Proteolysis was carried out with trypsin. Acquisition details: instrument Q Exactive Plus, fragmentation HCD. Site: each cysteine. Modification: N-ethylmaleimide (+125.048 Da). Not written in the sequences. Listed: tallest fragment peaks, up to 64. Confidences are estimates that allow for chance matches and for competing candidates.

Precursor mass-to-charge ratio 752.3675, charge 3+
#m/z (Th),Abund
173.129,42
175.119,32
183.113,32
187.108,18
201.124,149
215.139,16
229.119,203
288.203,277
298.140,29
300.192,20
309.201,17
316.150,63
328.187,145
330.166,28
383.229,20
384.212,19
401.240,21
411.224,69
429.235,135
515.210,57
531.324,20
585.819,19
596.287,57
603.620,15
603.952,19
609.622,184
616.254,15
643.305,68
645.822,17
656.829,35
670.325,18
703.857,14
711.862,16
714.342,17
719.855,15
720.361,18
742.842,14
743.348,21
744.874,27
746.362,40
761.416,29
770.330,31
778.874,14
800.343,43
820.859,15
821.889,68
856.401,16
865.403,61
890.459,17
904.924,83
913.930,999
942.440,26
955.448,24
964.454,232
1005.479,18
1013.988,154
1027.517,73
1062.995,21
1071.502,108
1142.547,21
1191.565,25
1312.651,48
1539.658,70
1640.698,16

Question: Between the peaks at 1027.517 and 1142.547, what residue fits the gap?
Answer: Subtraction gives 115.030, which matches the residue mass of aspartate (D) (115.027).

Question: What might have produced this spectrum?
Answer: {"IDVTPSSQDGLDHETEKDLR": "99%"}

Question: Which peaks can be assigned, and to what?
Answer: y16²⁺ = 913.930 | y2 = 288.203 | y17²⁺ = 964.454 | b2 = 229.119 | y18²⁺ = 1013.988 | a2 = 201.124 | b3 = 328.187 | b4 = 429.235 | y19²⁺ = 1071.502 | y16-H2O²⁺ = 904.924 | y8 = 1027.517 | b4-H2O = 411.224 | y17³⁺ = 643.305 | y14²⁺ = 821.889 | internal DVT = 316.150 | y15²⁺ = 865.403 | internal PSSQD = 515.210 | y11 = 1312.651 | precursor-H2O³⁺ = 746.362 | y11²⁺ = 656.829 | y1 = 175.119 | y6 = 761.416 | internal DVT-H2O = 298.140 | y17-H2O²⁺ = 955.448 | y19-NH3²⁺ = 1062.995 | a4 = 401.240 | y9 = 1142.547 | y4 = 531.324 | a3 = 300.192 | y18-NH3²⁺ = 1005.479 | y12²⁺ = 714.342 | y7 = 890.459 | y15-H2O²⁺ = 856.401